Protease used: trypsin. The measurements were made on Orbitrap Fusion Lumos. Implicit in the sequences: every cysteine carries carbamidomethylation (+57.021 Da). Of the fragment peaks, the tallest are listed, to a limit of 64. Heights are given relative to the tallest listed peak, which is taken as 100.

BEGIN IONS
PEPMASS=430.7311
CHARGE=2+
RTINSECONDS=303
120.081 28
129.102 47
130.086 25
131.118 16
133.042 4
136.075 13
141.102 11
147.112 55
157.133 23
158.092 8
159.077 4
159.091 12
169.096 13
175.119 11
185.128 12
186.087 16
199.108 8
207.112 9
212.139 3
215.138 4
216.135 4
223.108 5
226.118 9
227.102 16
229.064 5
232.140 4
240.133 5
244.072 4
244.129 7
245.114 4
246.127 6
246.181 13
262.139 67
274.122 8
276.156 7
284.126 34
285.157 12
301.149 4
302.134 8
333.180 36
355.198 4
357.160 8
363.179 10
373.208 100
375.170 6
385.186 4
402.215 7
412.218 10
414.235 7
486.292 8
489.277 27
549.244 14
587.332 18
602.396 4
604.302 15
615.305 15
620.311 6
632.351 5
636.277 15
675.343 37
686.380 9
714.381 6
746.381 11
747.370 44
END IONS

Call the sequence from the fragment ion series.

Taking the precursor at m/z 430.7311 with its charge of 2+, we get a neutral mass of 859.448 Da.

y ladder, starting at 19.018 for water plus a proton, read from the C-terminus:
y1 147.112: +128.094 = K
y2 276.156: +129.044 = E
y3 373.208: +97.052 = P
y4 486.292: +113.084 = L/I
y6 747.370: +261.078 = perhaps C(+57.02) + T, or M(+15.99) + N (order unknown)
Spacing between the final y ion and MH+: 113.08 = L/I

Take a proton (1.007) as the start and read the b series from the N-terminus:
b2 274.122: +273.115 = perhaps C(+57.02) + L/I, or S + W (order unknown)
b3 375.170: +101.048 = T

Joining the ladders at b 274.122 and y 747.370: 160.03 = C(+57.02)

The spectrum matches ICTLPEK, whose calculated mass is 859.447 Da. The masses do not tell L from I, so that choice is not read from the ladders.

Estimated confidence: very strong
Fragment matches:
y3	373.21
y1	147.11
y1-H2O	129.10
y6	747.37
y1-NH3	130.09
y4	486.29
b3-H2O	357.16
b2	274.12
y2	276.16
a2	246.13
b3	375.17
Imm-C(cam)	133.04
y3-H2O	355.20